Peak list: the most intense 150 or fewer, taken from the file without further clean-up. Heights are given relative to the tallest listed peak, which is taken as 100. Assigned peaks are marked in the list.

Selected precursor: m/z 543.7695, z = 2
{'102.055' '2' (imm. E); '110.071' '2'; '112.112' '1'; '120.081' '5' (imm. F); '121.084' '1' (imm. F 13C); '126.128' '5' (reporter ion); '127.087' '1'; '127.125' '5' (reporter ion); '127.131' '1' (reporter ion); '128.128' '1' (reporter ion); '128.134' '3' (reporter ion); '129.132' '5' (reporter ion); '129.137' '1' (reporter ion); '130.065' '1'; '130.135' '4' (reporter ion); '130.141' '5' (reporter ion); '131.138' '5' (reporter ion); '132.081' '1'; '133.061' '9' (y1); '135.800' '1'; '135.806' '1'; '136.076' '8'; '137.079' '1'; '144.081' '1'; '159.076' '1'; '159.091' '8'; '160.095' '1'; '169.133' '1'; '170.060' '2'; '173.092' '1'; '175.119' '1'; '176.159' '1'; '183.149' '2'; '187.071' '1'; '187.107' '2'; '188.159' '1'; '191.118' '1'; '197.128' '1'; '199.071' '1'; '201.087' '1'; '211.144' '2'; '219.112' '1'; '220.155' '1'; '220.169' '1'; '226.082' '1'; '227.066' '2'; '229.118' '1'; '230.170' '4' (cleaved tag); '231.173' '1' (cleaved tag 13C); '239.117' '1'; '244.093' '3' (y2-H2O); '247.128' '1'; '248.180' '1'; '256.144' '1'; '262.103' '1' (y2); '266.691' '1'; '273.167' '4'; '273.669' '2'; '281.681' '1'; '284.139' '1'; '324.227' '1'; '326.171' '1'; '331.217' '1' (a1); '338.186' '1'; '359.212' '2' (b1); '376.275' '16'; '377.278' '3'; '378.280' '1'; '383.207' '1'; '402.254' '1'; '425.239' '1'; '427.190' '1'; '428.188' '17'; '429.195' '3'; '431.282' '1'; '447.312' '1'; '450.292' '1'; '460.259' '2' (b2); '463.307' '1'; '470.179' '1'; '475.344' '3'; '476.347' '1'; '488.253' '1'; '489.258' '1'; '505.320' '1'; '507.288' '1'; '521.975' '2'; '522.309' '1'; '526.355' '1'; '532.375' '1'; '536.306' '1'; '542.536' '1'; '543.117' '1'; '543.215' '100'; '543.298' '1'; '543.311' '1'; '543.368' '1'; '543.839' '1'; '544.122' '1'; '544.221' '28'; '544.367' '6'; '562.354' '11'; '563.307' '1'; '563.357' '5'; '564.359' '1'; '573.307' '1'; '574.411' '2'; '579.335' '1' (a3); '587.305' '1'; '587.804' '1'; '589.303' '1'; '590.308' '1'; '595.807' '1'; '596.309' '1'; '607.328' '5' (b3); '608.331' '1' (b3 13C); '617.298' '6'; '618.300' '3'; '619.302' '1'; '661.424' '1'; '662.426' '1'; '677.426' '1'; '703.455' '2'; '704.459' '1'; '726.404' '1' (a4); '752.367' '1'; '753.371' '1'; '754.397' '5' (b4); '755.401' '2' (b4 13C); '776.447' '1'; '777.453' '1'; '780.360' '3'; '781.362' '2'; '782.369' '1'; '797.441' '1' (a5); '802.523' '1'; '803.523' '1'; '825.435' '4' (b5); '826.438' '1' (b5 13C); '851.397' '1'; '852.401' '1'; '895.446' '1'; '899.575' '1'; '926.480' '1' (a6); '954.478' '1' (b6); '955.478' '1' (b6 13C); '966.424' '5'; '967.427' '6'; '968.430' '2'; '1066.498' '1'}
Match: (tmt)-ETFFAEN
Probability: 95%
Modified residues: a TMT 6/10/11-plex tag on the N-terminus | Formula: C47[13C]4H72N9[15N]O16 | Precursor error: +1.1 ppm | Explained intensity: 21% | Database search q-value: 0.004 | Protein match: Phosphoheptose isomerase (gmhA, A0A6P1ZGZ7) | Position in protein: 21-27 | Taxon: Oceanidesulfovibrio marinus | Measured neutral mass: 1085.524 Da | Cleavage: one end was not made by the enzyme

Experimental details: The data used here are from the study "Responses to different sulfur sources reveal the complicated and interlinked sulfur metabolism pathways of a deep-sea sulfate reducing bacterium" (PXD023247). Sample species: Oceanidesulfovibrio marinus. Recorded for this sample: run type: fraction series; strain: CS1; material: cells. Protein digestion was performed with trypsin. Instrument: Q Exactive Plus; fragmentation: HCD.